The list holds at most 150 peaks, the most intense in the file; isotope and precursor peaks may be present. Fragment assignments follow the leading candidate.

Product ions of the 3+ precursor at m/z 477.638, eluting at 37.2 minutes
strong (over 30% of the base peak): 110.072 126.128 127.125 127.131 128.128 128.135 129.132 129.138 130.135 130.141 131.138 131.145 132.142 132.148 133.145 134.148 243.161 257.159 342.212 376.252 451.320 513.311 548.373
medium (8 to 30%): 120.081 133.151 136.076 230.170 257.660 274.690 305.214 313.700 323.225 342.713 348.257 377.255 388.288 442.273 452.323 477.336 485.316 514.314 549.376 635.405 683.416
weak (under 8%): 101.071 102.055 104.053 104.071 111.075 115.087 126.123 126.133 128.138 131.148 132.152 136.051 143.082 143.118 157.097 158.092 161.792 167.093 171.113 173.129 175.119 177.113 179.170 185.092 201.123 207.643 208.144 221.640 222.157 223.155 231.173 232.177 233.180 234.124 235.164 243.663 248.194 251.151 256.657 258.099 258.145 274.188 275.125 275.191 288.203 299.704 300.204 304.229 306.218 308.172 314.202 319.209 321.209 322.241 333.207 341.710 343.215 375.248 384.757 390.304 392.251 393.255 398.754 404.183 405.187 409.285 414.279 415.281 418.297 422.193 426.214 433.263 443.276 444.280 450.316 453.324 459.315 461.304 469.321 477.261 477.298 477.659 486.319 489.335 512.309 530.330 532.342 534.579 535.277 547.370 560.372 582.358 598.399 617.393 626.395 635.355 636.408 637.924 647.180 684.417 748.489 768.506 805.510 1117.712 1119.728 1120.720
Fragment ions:
110.072  H immonium
376.252  b1+
128.128  reporter ion
513.311  b2+
129.132  reporter ion
127.125  reporter ion
132.148  reporter ion
257.159  b2++
451.320  y1+
131.138  reporter ion
130.141  reporter ion
130.135  reporter ion
132.142  reporter ion
126.128  reporter ion
128.135  reporter ion
548.373  y2+
127.131  reporter ion
131.145  reporter ion
129.138  reporter ion
342.212  b4++
134.148  reporter ion
133.145  reporter ion
305.214  intact tag
133.151  reporter ion
274.690  y2++
485.316  a2+
635.405  y3+
442.273  b6++
348.257  a1+
313.700  b3++
514.314  b2+ 13C
683.416  b4+
342.713  b4++ 13C
549.376  y2+ 13C
257.660  b2++ 13C
377.255  b1+ 13C
452.323  y1+ 13C
171.113  internal-LG
143.118  internal-LG-CO
626.395  b3+
111.075  H immonium 13C
258.145  internal-GLS
805.510  y5+
157.097  internal-SP-CO
306.218  intact tag 13C
636.408  y3+ 13C
275.191  y2++ 13C
185.092  internal-SP
251.151  internal-HL
598.399  a3+
684.417  b4+ 13C
201.123  internal-LS
486.319  a2+ 13C
398.754  b5++
223.155  internal-HL-CO
333.207  b4-H2O++
173.129  internal-LS-CO
748.489  y4+
126.123  reporter ion
343.215  b4++ 13C2
314.202  b3++ 13C
308.172  internal-HLG
128.138  reporter ion
453.324  y1+ 13C2
617.393  y3-H2O+
433.263  b6-H2O++
126.133  reporter ion
132.152  reporter ion
131.148  reporter ion
Peptide candidates:
  [TMTpro]-AHLGLSPK[TMTpro] | confident, 99%
Chemical formula: C53[13C]14H113N13[15N]4O16 | Taxon: Homo sapiens | Cleavage: one end was not made by the enzyme | Residues whose order the peaks leave open: none

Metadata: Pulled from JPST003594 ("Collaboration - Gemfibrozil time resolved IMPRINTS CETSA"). The sample derives from Homo sapiens. Sample details: strain: PC3; fraction: 17. The peptides result from digestion with trypsin. The spectra come from Q Exactive, and fragmentation was by HCD.